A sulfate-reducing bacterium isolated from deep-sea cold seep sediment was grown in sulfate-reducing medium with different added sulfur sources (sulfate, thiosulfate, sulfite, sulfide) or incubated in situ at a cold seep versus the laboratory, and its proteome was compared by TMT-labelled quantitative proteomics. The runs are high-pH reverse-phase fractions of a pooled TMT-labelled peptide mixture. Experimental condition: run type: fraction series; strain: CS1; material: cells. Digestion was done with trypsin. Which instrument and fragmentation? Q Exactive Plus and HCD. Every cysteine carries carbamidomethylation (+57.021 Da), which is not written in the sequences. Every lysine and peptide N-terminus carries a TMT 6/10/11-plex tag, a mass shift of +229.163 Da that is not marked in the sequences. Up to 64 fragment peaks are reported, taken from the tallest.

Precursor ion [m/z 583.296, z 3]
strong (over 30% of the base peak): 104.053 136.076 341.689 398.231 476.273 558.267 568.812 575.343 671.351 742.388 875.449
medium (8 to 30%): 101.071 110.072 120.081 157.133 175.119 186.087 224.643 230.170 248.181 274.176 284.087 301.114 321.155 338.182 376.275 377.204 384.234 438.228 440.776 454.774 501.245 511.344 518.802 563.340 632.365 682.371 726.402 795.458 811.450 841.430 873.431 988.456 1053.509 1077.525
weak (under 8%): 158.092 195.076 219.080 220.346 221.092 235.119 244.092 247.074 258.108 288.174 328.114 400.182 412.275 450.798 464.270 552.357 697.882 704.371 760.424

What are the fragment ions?
558.267 = y4; 671.351 = y5; 875.449 = b6; 575.343 = b3; 742.388 = y6; 104.053 = imm. M; 476.273 = b2; 136.076 = imm. Y; 175.119 = y1; 301.114 = internal GQD; 811.450 = b6-CH4SO; 321.155 = y2-NH3; 230.170 = whole tag; 186.087 = internal GQ; 377.204 = b1; 632.365 = b4; 501.245 = y3; 511.344 = b3-CH4SO; 988.456 = y8; 101.071 = imm. Q; 873.431 = y7; 1077.525 = b8; 338.182 = y2; 244.092 = internal QD; 219.080 = internal DM-CO; 158.092 = y1-NH3; 412.275 = b2-CH4SO; 221.092 = internal GY; 247.074 = internal DM; 760.424 = b5; 400.182 = internal VGQD

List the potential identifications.
M(+15.99)VVGQDMAIGYYR (confidence 0.99)

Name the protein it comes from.
Bacteriocin (DQK91_03030, A0A6P1ZMJ8), residues 224 to 236.

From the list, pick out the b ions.
b1, b2, b3, b4, b5, b6 and b8.

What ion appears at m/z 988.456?
m/z: 988.456 | Ion: y8 | Description: the last 8 residues (DMAIGYYR), charge 1+

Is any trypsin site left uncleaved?
No site was missed.